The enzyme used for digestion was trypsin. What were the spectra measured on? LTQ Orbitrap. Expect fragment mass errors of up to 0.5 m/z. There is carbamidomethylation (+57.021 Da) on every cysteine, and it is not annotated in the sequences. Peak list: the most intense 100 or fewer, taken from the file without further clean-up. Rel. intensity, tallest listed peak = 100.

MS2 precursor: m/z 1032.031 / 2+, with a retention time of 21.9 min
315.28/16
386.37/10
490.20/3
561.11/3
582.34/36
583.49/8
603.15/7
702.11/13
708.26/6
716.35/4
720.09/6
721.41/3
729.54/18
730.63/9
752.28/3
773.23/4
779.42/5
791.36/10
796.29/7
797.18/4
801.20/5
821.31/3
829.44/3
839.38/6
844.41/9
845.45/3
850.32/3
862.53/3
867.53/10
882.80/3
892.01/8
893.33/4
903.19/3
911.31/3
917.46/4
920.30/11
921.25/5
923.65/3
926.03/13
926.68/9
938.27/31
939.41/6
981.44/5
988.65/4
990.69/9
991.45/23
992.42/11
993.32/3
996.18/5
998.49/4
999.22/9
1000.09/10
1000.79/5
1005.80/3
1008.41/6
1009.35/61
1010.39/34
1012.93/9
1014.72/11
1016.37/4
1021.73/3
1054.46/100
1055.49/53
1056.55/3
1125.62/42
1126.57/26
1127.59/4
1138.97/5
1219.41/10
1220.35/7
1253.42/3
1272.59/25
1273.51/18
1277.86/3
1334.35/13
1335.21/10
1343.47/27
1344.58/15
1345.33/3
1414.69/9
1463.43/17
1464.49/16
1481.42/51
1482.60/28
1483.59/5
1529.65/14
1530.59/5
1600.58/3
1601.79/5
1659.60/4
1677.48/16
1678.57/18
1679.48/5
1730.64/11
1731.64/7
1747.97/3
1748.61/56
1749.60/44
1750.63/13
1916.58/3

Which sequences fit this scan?
IVSYADAAM(+15.99)APIDFPVAPAK
How sure: almost certain, 99%

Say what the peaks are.
315.28 y3, 386.37 y4, 582.34 y6, 583.49 y6 isotope, 702.11 b7-H2O, 720.09 b7, 729.54 y7, 730.63 y7 isotope, 773.23 b8-H2O, 791.36 b8, 844.41 y8, 845.45 y8 isotope, 920.30 b9-H2O, 921.25 b9-H2O isotope, 926.03 y18++, 938.27 b9, 981.44 a10, 991.45 b10-H2O, 992.42 b10-H2O isotope, 1009.35 b10, 1010.39 b10 isotope, 1054.46 y10, 1055.49 y10 isotope, 1125.62 y11, 1126.57 y11 isotope, 1219.41 b12, 1220.35 b12 isotope, 1272.59 y12, 1273.51 y12 isotope, 1334.35 b13, 1335.21 b13 isotope, 1343.47 y13, 1344.58 y13 isotope, 1414.69 y14, 1463.43 b14-H2O, 1464.49 b14-H2O isotope, 1481.42 b14, 1482.60 b14 isotope, 1529.65 y15, 1530.59 y15 isotope, 1600.58 y16, 1659.60 b16-H2O, 1677.48 b16, 1678.57 b16 isotope, 1730.64 b17-H2O, 1731.64 b17-H2O isotope, 1748.61 b17, 1749.60 b17 isotope

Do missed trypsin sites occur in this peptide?
Zero.

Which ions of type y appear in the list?
y3, y4, y6, y7, y8, y10, y11, y12, y13, y14, y15, y16 and y18.